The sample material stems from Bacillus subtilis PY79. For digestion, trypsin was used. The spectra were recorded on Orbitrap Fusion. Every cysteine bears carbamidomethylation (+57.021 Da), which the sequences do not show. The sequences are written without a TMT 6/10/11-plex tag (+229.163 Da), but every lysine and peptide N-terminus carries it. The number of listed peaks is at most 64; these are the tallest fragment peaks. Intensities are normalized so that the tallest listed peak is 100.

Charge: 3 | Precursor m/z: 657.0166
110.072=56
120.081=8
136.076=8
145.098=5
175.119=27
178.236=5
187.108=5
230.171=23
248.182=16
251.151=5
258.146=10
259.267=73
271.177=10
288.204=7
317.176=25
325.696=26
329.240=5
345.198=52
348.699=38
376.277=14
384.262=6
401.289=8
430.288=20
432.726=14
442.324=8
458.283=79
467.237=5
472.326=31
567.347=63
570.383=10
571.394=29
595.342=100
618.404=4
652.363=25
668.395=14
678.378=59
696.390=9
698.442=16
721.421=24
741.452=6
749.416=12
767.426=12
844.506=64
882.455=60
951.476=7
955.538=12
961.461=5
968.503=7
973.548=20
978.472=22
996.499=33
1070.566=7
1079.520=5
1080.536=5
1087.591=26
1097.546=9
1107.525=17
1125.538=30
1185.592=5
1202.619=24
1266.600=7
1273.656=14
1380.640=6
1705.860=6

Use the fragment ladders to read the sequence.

At charge 3+, a precursor m/z of 657.0166 gives a neutral mass of 1968.028 Da.

Starting from water plus a proton (19.018), the y series reads from the C-terminus:
y1 175.119: +156.101 = R
y2 288.204: +113.085 = L/I
y3 401.289: +113.085 = L/I
y4 472.326: +71.037 = A
y5 571.394: +99.068 = V
y7 844.506: +273.112 = a gap, perhaps C(+57.02) + L/I, or S + W
y8 973.548: +129.042 = E
y9 1087.591: +114.043 = N
y10 1202.619: +115.028 = D
y11 1273.656: +71.037 = A
Taking the last y ion from MH+ leaves 695.38 = an unread stretch

b ladder, read from the N-terminal end, beginning with a proton (1.007):
b1 345.198: +344.191 = D with the terminal +229.16
b2 458.283: +113.085 = L/I
b3 595.342: +137.059 = H
b4 696.390: +101.048 = T
b5 767.426: +71.036 = A
b6 882.455: +115.029 = D
b7 996.499: +114.044 = N
b8 1125.538: +129.039 = E

Result: DLHTADNE[273.112 Da]VALLR, incomplete where a mass is shown. Read L as L or I.

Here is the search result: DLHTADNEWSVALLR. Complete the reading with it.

Gap 273.112 -> WS (273.111)
The peptide's calculated mass is 1968.027 Da.

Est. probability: 99%
Assigned peaks: immonium H (110.072); y1 (175.119); internal SV (187.108); whole tag (230.171); internal LH (251.151); internal SVA (258.146); y2-NH3 (271.177); y2 (288.204); b1 (345.198); b4^2 (348.699); y3-NH3 (384.262); y3 (401.289); a2 (430.288); b6-H2O^2 (432.726); b2 (458.283); y4 (472.326); a3 (567.347); y5 (571.394); b3 (595.342); a4 (668.395); b4-H2O (678.378); b4 (696.390); b5-H2O (749.416); b5 (767.426); y7 (844.506); b6 (882.455); y8-H2O (955.538); a7 (968.503); y8 (973.548); b7 (996.499); y9-NH3 (1070.566); y9 (1087.591); a8 (1097.546); b8-H2O (1107.525); b8 (1125.538); y10-NH3 (1185.592); y10 (1202.619); y11 (1273.656); b10-H2O (1380.640)